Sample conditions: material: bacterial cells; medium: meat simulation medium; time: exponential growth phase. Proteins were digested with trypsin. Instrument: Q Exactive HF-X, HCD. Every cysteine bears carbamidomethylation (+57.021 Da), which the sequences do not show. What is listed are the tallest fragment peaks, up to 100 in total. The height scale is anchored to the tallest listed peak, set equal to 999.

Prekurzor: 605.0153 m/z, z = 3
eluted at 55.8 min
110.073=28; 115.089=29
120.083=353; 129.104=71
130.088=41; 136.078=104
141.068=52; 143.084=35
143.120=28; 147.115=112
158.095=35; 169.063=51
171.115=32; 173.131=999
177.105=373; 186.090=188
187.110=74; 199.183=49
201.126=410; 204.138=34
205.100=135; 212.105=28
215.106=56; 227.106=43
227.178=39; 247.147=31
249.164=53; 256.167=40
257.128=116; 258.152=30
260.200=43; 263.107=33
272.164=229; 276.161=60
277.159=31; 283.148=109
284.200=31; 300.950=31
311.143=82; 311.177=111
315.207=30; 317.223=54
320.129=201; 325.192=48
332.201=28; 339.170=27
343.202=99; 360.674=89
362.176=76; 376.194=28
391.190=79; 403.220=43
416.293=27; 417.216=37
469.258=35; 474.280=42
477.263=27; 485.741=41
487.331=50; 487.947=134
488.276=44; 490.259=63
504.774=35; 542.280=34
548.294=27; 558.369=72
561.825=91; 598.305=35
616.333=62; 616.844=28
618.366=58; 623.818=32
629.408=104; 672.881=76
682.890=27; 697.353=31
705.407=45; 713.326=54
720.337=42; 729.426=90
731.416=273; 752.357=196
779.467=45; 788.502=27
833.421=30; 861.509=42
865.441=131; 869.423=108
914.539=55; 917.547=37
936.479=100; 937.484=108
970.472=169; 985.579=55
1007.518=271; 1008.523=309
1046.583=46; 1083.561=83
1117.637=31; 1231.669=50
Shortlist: {"ANAVILNAEETADKIIK": 0.90}
Modifications: none; Molecular formula: C79H137N21O27; Calculated mass: 1811.9993 Da; Precursor error: +13.7 ppm; Explained intensity: 16%; Bonds covered: 11 of 16; Protein match: Endonuclease MutS2 (mutSB, A0A1D2L830); Protein positions: 576-592; Organism: Brochothrix thermosphacta; Neutral mass: 1812.024 Da; Order taken from the database: A1-N2, T11-I15
Annotation:
129.104 y1-18
130.088 y1-17
147.115 y1
158.095 a2
169.063 b2-17
186.090 b2
257.128 b3
260.200 y2
339.170 b4-17
616.333 y11^2
672.881 y12^2
729.426 y13^2
788.502 y7
917.547 y8
1008.523 b10-17
1046.583 y9
1117.637 y10
1231.669 y11
Likely also present: GFDVFYLTGVDEHGQK, charge 3, m/z 604.63; its peaks: b2 205.100, b3 320.129, y4 469.258, y5 598.305, y6 713.326, y8 869.423, y9 970.472, y10 1083.561